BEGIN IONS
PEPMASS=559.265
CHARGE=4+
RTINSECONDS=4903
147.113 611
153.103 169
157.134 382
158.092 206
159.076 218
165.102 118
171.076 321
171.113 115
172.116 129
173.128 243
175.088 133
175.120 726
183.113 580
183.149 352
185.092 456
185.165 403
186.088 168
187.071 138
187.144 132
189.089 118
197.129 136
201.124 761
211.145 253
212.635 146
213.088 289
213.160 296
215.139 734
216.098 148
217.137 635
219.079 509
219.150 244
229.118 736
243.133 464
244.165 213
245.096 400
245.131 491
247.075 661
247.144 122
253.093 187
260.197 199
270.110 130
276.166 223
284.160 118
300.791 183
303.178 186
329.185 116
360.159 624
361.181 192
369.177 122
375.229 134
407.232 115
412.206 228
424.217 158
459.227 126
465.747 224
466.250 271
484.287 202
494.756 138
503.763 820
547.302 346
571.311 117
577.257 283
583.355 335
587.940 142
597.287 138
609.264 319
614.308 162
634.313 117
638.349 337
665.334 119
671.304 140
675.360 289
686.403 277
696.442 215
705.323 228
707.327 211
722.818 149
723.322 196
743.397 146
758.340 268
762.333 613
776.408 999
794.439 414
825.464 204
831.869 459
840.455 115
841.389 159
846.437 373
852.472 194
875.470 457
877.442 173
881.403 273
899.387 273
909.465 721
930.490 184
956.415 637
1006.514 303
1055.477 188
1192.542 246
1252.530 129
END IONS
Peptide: LDMLVFAHDHVGHGQSEGER
How sure: 99%
Mods: none | Molecular formula: C95H144N30O31S | Share of listed intensity explained: 27% | Backbone bonds with an ion: 15 of 19 | Source protein: Monoglyceride lipase (Mgll, Q8R431) | Location: 68-87 | Taxon: Rattus norvegicus | Residues whose order the peaks leave open: L1-D2, H8-D9, S16-E17, G18-E19
Fragment ions: [(201.124, "a2"), (229.118, "b2"), (175.120, "y1"), (909.465, "b8-H2O"), (956.415, "y9"), (360.159, "b3"), (762.333, "y7"), (831.869, "y15++"), (577.257, "y5"), (881.403, "y16++"), (899.387, "y8"), (758.340, "y14++"), (1192.542, "y11"), (705.323, "y6"), (158.092, "y1-NH3"), (723.322, "y13++ isotope"), (361.181, "y3"), (1055.477, "y10"), (722.818, "y13++"), (587.940, "y16+++"), (459.227, "internal DMLV")]

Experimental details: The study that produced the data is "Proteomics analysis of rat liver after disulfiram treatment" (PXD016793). The sample was taken from Rattus norvegicus. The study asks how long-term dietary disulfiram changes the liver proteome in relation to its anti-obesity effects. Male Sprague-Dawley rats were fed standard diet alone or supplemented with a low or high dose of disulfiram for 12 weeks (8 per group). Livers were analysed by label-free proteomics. Protease used: trypsin. Setup: Q Exactive, HCD.